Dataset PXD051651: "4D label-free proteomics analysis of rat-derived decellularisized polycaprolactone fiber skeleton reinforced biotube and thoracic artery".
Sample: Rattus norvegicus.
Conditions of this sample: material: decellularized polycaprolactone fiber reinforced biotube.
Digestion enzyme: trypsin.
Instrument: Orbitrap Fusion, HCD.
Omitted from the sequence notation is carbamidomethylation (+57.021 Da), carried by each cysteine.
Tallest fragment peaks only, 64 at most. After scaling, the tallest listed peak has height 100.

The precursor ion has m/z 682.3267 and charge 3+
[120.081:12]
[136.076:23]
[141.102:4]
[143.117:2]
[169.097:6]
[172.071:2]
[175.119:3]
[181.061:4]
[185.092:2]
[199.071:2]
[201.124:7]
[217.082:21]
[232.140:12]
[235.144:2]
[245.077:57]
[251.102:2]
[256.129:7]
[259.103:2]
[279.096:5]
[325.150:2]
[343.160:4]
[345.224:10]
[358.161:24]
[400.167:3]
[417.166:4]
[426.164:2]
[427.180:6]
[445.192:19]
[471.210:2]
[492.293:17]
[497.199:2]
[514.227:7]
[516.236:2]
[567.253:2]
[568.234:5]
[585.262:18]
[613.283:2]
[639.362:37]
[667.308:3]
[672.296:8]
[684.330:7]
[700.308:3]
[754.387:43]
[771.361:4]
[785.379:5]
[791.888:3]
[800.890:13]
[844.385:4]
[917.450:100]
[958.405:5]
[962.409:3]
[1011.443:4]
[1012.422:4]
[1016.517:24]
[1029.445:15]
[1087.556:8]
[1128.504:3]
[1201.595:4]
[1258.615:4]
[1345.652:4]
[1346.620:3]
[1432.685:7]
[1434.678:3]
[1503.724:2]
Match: DELSPASSGNAVYDFFIGR
Estimated probability: 99%
Also possible: none found
Mods: none
Elemental formula: C91H133N23O31
Calculated monoisotopic mass: 2043.9538 Da
Error: +2.2 ppm
Intensity explained: 85%
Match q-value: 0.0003
Residues whose order the peaks leave open: D1-E2
Fragment ions: 917.450 -> y7 | 245.077 -> b2 | 754.387 -> y6 | 639.362 -> y5 | 358.161 -> b3 | 1016.517 -> y8 | 136.076 -> imm Y | 217.082 -> a2 | 445.192 -> b4 | 492.293 -> y4 | 1029.445 -> b11 | 800.890 -> y15 2+ | 232.140 -> y2 | 120.081 -> imm F | 345.224 -> y3 | 1087.556 -> y9 | 256.129 -> SPA internal | 514.227 -> PASSGN internal | 201.124 -> LS internal | 1432.685 -> y13 | 169.097 -> PA internal | 427.180 -> b4-H2O | 279.096 -> YD internal | 958.405 -> b10 | 141.102 -> PA-CO internal | 1345.652 -> y12 | 343.160 -> SPAS internal | 1258.615 -> y11 | 1201.595 -> y10 | 1012.422 -> b11-NH3 | 1011.443 -> b11-H2O | 175.119 -> y1 | 700.308 -> b7 | 791.888 -> y15-H2O 2+ | 251.102 -> YD-CO internal | 259.103 -> SGN internal | 613.283 -> b6 | 185.092 -> SP internal | 1503.724 -> y14 | 426.164 -> YDF internal | 172.071 -> GN internal